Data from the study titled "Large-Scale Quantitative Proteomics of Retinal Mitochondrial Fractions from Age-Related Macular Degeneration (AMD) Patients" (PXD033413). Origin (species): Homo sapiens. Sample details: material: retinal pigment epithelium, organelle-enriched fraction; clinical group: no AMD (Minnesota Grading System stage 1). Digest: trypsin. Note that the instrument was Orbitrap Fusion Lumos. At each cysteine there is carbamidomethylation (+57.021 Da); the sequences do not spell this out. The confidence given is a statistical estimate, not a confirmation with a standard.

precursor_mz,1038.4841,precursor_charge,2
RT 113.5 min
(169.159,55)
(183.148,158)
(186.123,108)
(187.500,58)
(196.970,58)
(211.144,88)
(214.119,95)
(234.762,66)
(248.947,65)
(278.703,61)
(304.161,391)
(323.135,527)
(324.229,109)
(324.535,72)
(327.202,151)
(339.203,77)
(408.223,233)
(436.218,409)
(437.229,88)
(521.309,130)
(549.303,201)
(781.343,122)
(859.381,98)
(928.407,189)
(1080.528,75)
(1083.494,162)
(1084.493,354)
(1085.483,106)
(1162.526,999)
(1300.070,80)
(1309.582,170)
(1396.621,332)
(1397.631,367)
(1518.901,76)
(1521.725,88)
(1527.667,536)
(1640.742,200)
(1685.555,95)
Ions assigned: 304.161 y2, 781.343 y6, 928.407 y7, 1162.526 y9, 1309.582 y10, 1396.621 y11, 1527.667 y12, 1640.742 y13, 323.135 b4, 436.218 b5, 549.303 b6, 408.223 a5, 521.309 a6, 183.148 internal PI-CO, 211.144 internal PI, 324.229 internal PII, 339.203 internal GAPI, 1397.631 y11 isotope
ID: N[Ammonia-loss]GAPIIMSFPHFYQADER 70%; or other 30%
Neutral mass: 2074.954 Da